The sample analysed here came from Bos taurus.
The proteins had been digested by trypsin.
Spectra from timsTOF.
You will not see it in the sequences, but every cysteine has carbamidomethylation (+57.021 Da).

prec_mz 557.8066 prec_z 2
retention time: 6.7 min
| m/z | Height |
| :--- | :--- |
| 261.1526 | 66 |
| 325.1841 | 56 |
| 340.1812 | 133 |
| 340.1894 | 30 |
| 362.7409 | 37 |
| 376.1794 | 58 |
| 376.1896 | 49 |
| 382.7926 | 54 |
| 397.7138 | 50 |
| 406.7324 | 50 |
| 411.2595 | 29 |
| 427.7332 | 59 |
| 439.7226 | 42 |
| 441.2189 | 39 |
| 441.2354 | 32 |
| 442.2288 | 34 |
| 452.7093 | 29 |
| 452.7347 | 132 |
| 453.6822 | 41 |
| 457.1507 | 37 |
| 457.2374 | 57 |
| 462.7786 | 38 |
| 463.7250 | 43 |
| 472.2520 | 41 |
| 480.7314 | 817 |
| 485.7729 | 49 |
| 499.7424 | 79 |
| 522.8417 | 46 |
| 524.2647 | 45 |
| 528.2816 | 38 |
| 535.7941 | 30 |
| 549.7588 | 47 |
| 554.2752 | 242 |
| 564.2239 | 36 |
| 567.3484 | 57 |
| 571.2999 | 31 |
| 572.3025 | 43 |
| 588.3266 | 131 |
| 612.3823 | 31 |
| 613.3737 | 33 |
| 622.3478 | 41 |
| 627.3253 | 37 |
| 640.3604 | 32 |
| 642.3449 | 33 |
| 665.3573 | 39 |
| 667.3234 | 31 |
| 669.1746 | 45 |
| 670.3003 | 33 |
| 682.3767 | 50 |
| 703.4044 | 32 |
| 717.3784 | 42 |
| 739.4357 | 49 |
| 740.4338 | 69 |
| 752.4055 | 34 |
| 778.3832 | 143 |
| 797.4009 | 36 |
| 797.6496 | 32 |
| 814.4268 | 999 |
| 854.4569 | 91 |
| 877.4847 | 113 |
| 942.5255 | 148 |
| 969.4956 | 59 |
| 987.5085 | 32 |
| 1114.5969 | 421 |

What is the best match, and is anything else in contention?
TAKPEIVDNK
Match confidence: very high, 99%

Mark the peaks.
[(261.1526, "y2+"), (376.1794, "y3+"), (427.7332, "b8++"), (442.2288, "IVDN internal"), (457.2374, "y4-H2O+"), (554.2752, "PEIVD internal"), (571.2999, "y5-NH3+"), (588.3266, "y5+"), (622.3478, "b6-H2O+"), (640.3604, "b6+"), (717.3784, "y6+"), (739.4357, "b7+"), (797.4009, "y7-NH3+"), (814.4268, "y7+"), (854.4569, "b8+"), (942.5255, "y8+"), (1114.5969, "prec+")]